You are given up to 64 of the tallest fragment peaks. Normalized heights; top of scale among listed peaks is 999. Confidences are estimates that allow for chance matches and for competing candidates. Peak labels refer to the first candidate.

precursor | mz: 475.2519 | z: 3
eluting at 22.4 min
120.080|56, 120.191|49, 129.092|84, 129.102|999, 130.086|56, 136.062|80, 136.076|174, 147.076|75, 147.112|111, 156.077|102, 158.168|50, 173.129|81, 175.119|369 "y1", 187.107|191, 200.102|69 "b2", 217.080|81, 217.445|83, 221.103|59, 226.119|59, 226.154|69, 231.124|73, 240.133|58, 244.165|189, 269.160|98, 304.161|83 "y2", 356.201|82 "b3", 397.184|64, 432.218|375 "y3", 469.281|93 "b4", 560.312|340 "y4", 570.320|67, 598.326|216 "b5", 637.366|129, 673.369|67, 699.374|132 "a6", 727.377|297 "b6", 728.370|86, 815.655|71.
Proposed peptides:
1. AQRIEEHKQER 99%
Elemental formula: C58H98N22O20; Calculated mass: 1422.7328 Da; Intensity explained: 38%; Backbone bonds with an ion: 9 of 10; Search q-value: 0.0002; Order not shown by the fragments: A1-Q2

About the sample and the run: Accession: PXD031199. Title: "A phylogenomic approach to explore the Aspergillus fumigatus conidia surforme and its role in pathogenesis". The sample: material: conidial surface peptides (trypsin shaving); medium: potato dextrose agar. The protease used was trypsin. Mass spectrometer: Q Exactive HF.